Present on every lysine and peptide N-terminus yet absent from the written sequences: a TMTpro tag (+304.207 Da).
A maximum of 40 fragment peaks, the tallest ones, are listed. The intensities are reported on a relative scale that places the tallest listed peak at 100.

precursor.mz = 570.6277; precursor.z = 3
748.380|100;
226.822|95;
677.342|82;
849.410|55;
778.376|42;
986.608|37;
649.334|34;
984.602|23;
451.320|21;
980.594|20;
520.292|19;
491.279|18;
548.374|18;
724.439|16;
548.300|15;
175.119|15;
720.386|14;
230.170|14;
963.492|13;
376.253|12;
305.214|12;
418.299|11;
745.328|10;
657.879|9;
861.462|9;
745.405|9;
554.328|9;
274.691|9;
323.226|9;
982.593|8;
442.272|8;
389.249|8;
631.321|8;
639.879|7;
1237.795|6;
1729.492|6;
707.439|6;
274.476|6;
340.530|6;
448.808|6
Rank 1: ADGEALAEEMTLR
Estimated confidence: 0.99
PTMs: only the fixed ones | Theoretical neutral mass: 1708.8626 Da | Matched intensity: 54% | Bond coverage: 11 of 12 | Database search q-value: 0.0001 | Neutral mass: 1708.861 Da
Fragment matches:
748.380|100 (b5);
226.822|95 (?);
677.342|82 (b4);
849.410|55 (y7);
778.376|42 (y6);
986.608|37 (?);
649.334|34 (y5);
984.602|23 (?);
451.320|21 (?);
980.594|20 (?);
520.292|19 (y4);
491.279|18 (b2);
548.374|18 (?);
724.439|16 (?);
548.300|15 (b3);
175.119|15 (y1);
720.386|14 (a5);
230.170|14 (?);
963.492|13 (?);
376.253|12 (b1);
305.214|12 (cleaved tag);
418.299|11 (?);
745.328|10 (?);
657.879|9 (?);
861.462|9 (b6);
745.405|9 (?);
554.328|9 (?);
274.691|9 (?);
323.226|9 (?);
982.593|8 (?);
442.272|8 (?);
389.249|8 (y3);
631.321|8 (y5-H2O);
639.879|7 (?);
1237.795|6 (?);
1729.492|6 (?);
707.439|6 (?);
274.476|6 (?);
340.530|6 (?);
448.808|6 (?)

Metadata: Digestion enzyme: trypsin. Acquisition instrument: Orbitrap Fusion Lumos.